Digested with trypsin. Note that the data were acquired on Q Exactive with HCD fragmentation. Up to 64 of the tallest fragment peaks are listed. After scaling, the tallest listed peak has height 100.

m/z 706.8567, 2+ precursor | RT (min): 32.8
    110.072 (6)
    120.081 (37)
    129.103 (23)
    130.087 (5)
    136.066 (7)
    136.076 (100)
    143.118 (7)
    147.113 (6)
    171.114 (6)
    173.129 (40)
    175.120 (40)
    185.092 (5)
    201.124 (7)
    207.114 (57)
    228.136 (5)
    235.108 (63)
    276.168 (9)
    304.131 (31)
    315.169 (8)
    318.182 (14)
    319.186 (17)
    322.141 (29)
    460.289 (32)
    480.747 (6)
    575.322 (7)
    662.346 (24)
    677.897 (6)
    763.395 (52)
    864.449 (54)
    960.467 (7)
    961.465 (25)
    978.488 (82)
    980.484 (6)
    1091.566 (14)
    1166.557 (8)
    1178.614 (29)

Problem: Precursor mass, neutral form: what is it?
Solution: 1411.699 Da, found by subtracting 1.00728 from the m/z and multiplying the difference by 2.

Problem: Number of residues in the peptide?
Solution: 13 residues long.

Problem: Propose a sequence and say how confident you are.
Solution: YASLNTTSDAITR (confidence 99%)

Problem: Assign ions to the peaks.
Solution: {"y1 +R": 175.120, "y2 +T": 276.168, "y4 +AI": 460.289, "y5 +D": 575.322, "y6 +S": 662.346, "y7 +T": 763.395, "y8 +T": 864.449, "y9 +N": 978.488, "y10 +L": 1091.566, "y11 +S": 1178.614, "b2 +YA": 235.108, "b3 +S": 322.141, "y9-H2O": 960.467, "y9-NH3": 961.465, "y9-H2O^2": 480.747, "b3-H2O": 304.131, "a2": 207.114, "internal SL-CO": 173.129, "internal SL": 201.124, "internal LN": 228.136, "internal SLN": 315.169, "imm Y": 136.076}

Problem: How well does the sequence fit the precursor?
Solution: By calculation the m/z is 706.8544, which means an error of +3.2 ppm.

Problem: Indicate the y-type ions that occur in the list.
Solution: y1, y2, y4, y5, y6, y7, y8, y9, y10 and y11.